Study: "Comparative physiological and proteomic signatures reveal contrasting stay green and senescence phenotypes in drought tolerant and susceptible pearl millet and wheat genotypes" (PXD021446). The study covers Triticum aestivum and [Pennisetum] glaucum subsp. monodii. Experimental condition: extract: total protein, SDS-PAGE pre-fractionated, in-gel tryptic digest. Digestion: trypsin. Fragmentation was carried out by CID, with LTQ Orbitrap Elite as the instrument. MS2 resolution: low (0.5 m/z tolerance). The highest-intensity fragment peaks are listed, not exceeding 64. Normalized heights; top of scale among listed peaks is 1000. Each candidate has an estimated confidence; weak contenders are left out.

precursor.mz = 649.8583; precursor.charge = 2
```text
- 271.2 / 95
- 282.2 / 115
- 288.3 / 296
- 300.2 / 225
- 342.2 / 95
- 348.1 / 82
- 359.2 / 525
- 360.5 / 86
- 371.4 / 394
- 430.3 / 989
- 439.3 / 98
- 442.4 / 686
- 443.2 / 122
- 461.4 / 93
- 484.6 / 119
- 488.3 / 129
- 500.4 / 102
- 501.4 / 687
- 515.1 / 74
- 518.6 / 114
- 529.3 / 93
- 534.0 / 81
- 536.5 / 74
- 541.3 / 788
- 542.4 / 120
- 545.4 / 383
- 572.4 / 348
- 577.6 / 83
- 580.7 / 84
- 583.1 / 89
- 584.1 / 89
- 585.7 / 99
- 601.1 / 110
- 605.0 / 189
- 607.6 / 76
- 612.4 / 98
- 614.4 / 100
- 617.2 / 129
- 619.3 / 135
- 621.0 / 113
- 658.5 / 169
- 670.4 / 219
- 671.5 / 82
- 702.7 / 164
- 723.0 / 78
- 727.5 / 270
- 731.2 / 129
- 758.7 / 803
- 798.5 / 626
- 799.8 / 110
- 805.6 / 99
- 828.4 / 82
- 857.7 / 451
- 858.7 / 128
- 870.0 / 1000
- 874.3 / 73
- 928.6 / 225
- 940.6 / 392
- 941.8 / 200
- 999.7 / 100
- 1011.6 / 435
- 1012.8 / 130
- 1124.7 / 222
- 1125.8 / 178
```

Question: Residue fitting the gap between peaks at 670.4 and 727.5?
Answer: The interval measures 57.1 and matches glycine (G), residue mass 57.0.

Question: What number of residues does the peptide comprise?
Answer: Number of residues: 14.

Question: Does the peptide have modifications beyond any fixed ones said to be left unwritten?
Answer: Yes, report acetylation on the N-terminus.

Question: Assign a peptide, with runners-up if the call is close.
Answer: [Acetyl]-ASVAAVEGAAAALR
How sure: firm, 99%

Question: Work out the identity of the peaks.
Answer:
mz,ion
430.3,y4
758.7,y8
541.3,b6
501.4,y5
442.4,b5
798.5,b9
359.2,y3
857.7,y9
1011.6,b12
371.4,b4
940.6,b11
572.4,y6
288.3,y2
727.5,b8
928.6,y10
300.2,b3
1124.7,b13
670.4,b7
941.8,b11 isotope
1125.8,b13 isotope
1012.8,b12 isotope
858.7,y9 isotope
443.2,b5 isotope
542.4,b6 isotope
282.2,b3-H2O
500.4,y11++
999.7,y11
671.5,b7 isotope

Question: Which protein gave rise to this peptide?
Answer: Pyridoxal phosphate homeostasis protein (CFC21_005841, A0A9R1DAG7, Triticum aestivum), residues 2 to 15; it is shared, with other genes numbering 2.

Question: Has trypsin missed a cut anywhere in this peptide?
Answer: No site was missed.

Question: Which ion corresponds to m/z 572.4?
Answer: m/z 572.4 is due to y6, that is, the last 6 residues (AAAALR), charge 1+.

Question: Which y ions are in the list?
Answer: y2, y3, y4, y5, y6, y8, y9, y10 and y11.